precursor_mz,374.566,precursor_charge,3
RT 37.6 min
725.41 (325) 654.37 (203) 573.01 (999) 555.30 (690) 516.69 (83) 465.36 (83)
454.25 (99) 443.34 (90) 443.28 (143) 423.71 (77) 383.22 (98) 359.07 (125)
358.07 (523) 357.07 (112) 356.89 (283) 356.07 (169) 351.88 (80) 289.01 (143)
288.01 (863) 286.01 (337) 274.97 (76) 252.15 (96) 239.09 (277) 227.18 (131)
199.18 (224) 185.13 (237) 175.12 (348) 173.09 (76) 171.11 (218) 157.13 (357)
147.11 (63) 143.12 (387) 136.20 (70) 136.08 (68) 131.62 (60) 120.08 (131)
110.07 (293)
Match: VALLAVTAAHR
Confidence: 99%
Close rivals: n/a
Formula: C50H88N16O13
Calculated mass: 1120.6717 Da
Intensity explained: 31%
Bonds covered: 7 of 10
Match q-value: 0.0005
Protein: Ketosynthase family 3 (KS3) domain-containing protein (HMPREF9195_00727, A0AA87NND1)
Position in protein: 72-82
Assigned peaks: y5 = 555.30 | a2 = 143.12 | y1 = 175.12 | y7 = 725.41 | Imm-H = 110.07 | b2 = 171.11 | y6 = 654.37 | y4 = 454.25 | y3 = 383.22

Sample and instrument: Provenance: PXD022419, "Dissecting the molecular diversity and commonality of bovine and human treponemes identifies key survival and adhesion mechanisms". Experimental condition: material: cell pellet. The protease used was trypsin. The instrument was Q Exactive.